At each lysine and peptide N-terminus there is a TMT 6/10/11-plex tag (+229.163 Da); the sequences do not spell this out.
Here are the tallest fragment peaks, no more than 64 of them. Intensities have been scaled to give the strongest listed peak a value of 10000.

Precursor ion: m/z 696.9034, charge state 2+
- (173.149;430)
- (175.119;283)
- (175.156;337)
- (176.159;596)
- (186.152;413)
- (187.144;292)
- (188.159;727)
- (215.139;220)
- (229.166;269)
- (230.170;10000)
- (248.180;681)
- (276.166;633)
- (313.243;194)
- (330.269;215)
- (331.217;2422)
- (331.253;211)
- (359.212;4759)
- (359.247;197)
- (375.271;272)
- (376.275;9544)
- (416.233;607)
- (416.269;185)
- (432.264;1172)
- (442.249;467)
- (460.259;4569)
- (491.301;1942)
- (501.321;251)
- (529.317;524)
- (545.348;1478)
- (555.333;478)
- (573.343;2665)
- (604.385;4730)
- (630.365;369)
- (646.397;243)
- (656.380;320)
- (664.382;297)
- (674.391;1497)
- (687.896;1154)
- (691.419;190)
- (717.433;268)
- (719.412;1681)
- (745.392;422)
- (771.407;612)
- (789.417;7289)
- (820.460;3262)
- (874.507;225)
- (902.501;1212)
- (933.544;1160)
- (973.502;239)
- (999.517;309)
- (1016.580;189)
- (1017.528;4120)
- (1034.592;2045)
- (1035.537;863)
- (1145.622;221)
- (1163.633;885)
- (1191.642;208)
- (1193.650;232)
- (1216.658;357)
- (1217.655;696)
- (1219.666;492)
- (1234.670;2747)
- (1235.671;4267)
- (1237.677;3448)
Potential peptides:
#1 ETITDLDK, confident, 99%
Modified residues: only the fixed ones; Monoisotopic mass: 1391.7914 Da; Error: +0.6 ppm; Explained intensity: 75%; Bonds covered: 7 of 7; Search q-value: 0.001; Taxon: Drosophila melanogaster; Residues whose order the peaks leave open: none
Annotation: y1 at 376.275; y2 at 491.301; y3 at 604.385; y4 at 719.412; y5 at 820.460; y6 at 933.544; y7 at 1034.592; b1 at 359.212; b2 at 460.259; b3 at 573.343; b4 at 674.391; b5 at 789.417; b6 at 902.501; b7 at 1017.528; y1-NH3 at 359.247; y7-H2O at 1016.580; b2-H2O at 442.249; b3-H2O at 555.333; b4-H2O at 656.380; b5-H2O at 771.407; b7-H2O at 999.517; a1 at 331.217; a2 at 432.264; a3 at 545.348; a4 at 646.397; a6 at 874.507; parent-H2O²⁺ at 687.896; internal-TI-CO at 187.144; internal-TI at 215.139; cleaved tag at 230.170

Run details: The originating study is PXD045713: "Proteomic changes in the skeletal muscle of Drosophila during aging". Species of origin: Drosophila melanogaster. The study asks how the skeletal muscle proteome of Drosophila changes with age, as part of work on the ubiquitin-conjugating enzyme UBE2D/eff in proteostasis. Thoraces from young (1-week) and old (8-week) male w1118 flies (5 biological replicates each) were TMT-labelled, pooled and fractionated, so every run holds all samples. Recorded for this sample: run type: fraction series; strain: w1118; material: thorax (skeletal muscle), male; mixed conditions: age 1 week and 8 weeks; fraction: 3. Digested with trypsin. These are HCD spectra acquired on Orbitrap Fusion.